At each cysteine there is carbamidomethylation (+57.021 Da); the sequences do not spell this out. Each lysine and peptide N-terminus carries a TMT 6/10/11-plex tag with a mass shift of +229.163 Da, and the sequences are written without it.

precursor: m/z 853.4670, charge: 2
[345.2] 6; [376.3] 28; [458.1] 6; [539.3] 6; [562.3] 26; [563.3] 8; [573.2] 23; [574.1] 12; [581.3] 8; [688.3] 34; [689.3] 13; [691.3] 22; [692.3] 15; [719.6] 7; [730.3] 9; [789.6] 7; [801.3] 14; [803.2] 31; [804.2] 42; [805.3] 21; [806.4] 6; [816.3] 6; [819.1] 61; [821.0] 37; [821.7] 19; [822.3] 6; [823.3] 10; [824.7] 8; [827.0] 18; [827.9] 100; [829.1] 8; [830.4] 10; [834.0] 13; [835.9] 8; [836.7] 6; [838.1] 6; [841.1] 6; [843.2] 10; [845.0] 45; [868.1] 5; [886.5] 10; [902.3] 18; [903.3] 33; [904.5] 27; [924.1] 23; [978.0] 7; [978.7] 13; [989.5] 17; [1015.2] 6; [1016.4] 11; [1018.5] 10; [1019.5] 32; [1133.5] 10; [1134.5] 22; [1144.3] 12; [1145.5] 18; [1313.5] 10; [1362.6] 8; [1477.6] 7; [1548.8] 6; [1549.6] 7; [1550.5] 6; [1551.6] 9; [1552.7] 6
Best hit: DLDDDVIESVK 99%
Modifications: only the fixed ones | From protein: Sodium-dependent neutral amino acid transporter B(0)AT2 (Slc6a15, Q8BG16) | Residues: 11-21 | Organism: Mus musculus
Peak labels: 345.2 -> b(1) | 376.3 -> y(1) | 458.1 -> b(2) | 562.3 -> y(3) | 563.3 -> y(3) M+1 | 573.2 -> b(3) | 688.3 -> b(4) | 689.3 -> b(4) M+1 | 691.3 -> y(4) | 803.2 -> b(5) | 804.2 -> y(5) | 805.3 -> y(5) M+1 | 902.3 -> b(6) | 903.3 -> y(6) | 1018.5 -> y(7) | 1133.5 -> y(8) | 1144.3 -> b(8)

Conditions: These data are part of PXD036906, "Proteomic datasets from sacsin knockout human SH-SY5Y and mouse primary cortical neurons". Organism: Mus musculus. The digesting enzyme was trypsin. The data were collected using CID fragmentation. Fragment tolerance: 0.5 m/z.